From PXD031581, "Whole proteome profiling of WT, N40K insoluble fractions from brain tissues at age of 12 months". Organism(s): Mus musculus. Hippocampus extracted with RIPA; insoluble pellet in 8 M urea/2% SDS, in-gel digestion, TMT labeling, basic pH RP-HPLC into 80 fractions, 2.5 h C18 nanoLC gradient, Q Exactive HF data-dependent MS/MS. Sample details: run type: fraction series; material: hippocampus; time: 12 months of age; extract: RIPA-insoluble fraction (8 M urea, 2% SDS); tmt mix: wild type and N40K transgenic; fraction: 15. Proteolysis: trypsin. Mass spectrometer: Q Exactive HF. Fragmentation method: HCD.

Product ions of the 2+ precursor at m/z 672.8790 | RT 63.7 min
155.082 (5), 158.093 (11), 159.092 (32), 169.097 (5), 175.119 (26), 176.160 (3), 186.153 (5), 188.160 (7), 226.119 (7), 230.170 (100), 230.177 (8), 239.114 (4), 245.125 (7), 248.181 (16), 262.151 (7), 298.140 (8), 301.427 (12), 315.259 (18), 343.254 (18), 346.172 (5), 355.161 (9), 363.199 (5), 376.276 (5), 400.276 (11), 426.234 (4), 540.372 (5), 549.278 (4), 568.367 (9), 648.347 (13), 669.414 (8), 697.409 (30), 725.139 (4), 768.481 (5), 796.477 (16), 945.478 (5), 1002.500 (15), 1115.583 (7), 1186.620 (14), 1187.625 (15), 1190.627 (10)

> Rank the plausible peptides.
(tmt)-LGPAEVWTSR
Confidence in the match: 0.99

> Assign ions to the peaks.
{"y1": 175.119, "y2": 262.151, "y3": 363.199, "y4": 549.278, "y5": 648.347, "y8": 945.478, "y9": 1002.500, "b1": 343.254, "b2": 400.276, "b4": 568.367, "b5": 697.409, "b6": 796.477, "y1-NH3": 158.093, "y2-NH3": 245.125, "y3-NH3": 346.172, "a1": 315.259, "a4": 540.372, "a5": 669.414, "a6": 768.481, "int(GP)": 155.082, "int(PA)": 169.097, "int(GPA)": 226.119, "int(PAE)": 298.140, "int(GPAE)": 355.161, "immonium W": 159.092, "cleaved tag": 230.170}

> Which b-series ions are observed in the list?
b1, b2, b4, b5 and b6.

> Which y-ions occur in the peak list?
y1, y2, y3, y4, y5, y8 and y9.